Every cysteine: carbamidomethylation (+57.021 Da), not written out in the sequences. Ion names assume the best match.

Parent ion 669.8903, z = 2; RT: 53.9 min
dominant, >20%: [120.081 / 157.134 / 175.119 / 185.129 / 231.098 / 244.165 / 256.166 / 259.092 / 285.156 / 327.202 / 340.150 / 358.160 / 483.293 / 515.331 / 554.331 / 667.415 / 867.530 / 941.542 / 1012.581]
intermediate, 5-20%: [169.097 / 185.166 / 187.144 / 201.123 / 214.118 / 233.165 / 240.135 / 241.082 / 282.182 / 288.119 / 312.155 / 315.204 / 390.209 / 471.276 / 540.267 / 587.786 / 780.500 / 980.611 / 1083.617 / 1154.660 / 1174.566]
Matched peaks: 157.13 -> a2 | 175.12 -> y1 | 185.13 -> b2 | 214.12 -> internal-AAA | 240.14 -> internal-AAP | 256.17 -> b3 | 327.20 -> b4 | 471.28 -> y9(2+) | 515.33 -> y5 | 941.54 -> y9 | 1012.58 -> y10 | 1083.62 -> y11 | 1154.66 -> y12
Peptide call: AIAAAPTIDGILGR - strong, 90%
Elemental formula: C59H103N17O18
Monoisotopic mass: 1337.7667 Da
Error: -0.5 ppm
Matched intensity: 36%
Backbone bonds with an ion: 6 of 13
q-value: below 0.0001
Protein's organism: Frankia alni
Precursor neutral mass: 1337.766 Da
Likely co-fragmented peptide: EEVLSILAPAAPK (2+, m/z 669.39): 244.17 -> y2 | 259.09 -> b2 | 315.20 -> y3 | 358.16 -> b3 | 483.29 -> y5 | 554.33 -> y6 | 667.42 -> y7 | 780.50 -> y8 | 867.53 -> y9 | 980.61 -> y10

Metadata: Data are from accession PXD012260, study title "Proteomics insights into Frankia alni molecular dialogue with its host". The sample derives from Frankia alni ACN14a. Digestion of the proteins employed trypsin. The instrument used was Q Exactive.